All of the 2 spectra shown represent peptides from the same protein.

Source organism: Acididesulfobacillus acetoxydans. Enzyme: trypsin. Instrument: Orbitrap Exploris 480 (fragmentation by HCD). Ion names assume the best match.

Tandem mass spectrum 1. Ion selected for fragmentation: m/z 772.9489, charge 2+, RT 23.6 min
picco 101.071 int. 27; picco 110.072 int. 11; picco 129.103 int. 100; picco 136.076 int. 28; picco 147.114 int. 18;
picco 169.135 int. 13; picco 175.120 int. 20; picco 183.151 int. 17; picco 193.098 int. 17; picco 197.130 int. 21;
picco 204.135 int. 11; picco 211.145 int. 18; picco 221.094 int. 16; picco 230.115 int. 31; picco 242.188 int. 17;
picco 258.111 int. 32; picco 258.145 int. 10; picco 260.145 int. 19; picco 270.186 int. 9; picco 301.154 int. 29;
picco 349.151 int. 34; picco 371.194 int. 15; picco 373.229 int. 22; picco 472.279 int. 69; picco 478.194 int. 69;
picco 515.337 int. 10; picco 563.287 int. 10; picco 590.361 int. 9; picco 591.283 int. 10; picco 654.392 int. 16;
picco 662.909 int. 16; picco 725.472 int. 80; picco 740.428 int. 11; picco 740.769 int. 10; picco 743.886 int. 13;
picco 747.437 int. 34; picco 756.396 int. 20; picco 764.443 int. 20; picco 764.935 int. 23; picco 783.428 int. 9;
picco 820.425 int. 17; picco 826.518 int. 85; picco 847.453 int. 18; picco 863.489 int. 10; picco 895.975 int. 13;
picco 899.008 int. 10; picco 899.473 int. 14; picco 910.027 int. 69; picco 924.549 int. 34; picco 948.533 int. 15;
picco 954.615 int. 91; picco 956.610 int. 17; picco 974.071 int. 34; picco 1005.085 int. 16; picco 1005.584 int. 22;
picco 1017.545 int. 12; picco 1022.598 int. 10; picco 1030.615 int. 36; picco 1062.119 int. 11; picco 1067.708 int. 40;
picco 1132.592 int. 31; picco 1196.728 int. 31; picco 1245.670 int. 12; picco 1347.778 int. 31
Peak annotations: y1+ = 175.120; y4+ = 515.337; y6+ = 725.472; y7+ = 826.518; y8+ = 954.615; y9+ = 1067.708; y10+ = 1196.728; y11++ = 662.909; b2+ = 221.094; b3+ = 349.151; b4+ = 478.194; b5+ = 591.283; b7+ = 820.425; y10-NH3++ = 590.361; y11-NH3++ = 654.392; b8-H2O+ = 899.473; a2+ = 193.098; a5+ = 563.287; precursor-NH3++ = 764.443; int(QEI) = 371.194; int(EIKT) = 472.279; immonium Q = 101.071; immonium Y = 136.076
Call: GYQEIKTPIILNR (near certain)

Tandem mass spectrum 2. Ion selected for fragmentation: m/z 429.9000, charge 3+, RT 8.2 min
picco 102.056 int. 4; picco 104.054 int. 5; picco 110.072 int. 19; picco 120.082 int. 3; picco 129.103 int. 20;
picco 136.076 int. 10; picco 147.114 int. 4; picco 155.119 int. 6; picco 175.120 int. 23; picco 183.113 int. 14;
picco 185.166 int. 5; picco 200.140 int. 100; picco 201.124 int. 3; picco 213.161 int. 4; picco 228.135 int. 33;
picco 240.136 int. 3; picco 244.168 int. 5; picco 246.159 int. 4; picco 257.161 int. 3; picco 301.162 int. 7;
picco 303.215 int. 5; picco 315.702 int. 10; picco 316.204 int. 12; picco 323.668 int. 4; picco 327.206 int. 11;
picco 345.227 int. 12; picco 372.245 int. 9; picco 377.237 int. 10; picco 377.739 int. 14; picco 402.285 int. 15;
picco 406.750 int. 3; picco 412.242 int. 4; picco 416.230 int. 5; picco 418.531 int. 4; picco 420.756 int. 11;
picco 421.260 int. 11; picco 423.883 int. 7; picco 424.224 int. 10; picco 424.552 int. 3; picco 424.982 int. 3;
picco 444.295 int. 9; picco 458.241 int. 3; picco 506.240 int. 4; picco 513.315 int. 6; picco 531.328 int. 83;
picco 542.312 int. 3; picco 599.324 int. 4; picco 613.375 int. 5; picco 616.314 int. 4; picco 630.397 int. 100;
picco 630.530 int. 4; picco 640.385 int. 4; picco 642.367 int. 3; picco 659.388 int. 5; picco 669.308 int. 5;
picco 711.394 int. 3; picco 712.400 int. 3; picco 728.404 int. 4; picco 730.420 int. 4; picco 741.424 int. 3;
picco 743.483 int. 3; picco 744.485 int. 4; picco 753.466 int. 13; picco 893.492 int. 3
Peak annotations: y1+ = 175.120; y2+ = 246.159; y3+ = 345.227; y4+ = 444.295; y5+ = 531.328; y6+ = 659.388; y7+ = 730.420; y8+ = 893.492; y5-H2O+ = 513.315; y5-H2O++ = 257.161; y6-NH3+ = 642.367; precursor-NH3+++ = 424.224; immonium E = 102.056; immonium H = 110.072; immonium Y = 136.076
Call: HEKYAQSVVAR (near certain)

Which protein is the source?
Threonine--tRNA ligase (thrS, A0A8S0Y1T8).

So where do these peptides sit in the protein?
GYQEIKTPIILNR (288-300), HEKYAQSVVAR (549-559).

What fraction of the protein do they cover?
Sequence coverage is 4% (24 of 644 residues).